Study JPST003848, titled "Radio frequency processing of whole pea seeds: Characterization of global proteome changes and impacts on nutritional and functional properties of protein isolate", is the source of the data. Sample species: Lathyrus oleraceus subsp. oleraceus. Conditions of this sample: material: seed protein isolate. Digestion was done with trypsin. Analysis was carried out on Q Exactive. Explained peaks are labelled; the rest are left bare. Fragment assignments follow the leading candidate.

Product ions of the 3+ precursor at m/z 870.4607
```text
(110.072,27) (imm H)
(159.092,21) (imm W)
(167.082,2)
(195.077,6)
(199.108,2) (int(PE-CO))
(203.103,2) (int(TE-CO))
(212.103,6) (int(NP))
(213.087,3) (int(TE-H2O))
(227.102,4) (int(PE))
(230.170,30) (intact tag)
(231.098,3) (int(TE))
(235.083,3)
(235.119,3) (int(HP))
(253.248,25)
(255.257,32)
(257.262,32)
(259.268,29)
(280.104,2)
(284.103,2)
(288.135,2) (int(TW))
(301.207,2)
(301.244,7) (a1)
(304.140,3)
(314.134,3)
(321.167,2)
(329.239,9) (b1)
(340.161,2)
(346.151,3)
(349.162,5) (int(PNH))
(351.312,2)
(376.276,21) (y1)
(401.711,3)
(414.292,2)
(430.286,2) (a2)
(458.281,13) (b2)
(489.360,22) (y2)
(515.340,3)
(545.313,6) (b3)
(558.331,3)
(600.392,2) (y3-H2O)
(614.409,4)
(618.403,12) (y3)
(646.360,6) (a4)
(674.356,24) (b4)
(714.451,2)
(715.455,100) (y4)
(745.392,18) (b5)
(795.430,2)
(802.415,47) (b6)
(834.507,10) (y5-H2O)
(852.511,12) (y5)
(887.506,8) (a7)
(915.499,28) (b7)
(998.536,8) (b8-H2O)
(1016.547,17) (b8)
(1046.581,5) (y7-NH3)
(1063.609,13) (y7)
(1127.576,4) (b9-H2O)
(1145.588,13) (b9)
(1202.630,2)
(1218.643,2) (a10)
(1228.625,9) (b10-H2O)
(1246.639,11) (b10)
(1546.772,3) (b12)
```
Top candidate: [TMT6plex]-VESEAGLTETWNPNHPELK[TMT6plex], firm
Modifications: a TMT 6/10/11-plex tag on the N-terminus and a TMT 6/10/11-plex tag on K19 | Calculated mass: 2608.3539 Da | Precursor mass error: +2.4 ppm | Share of listed intensity explained: 76% | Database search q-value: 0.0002 | Neutral mass: 2608.360 Da | Residues whose order the peaks leave open: W11-N12, P13-N14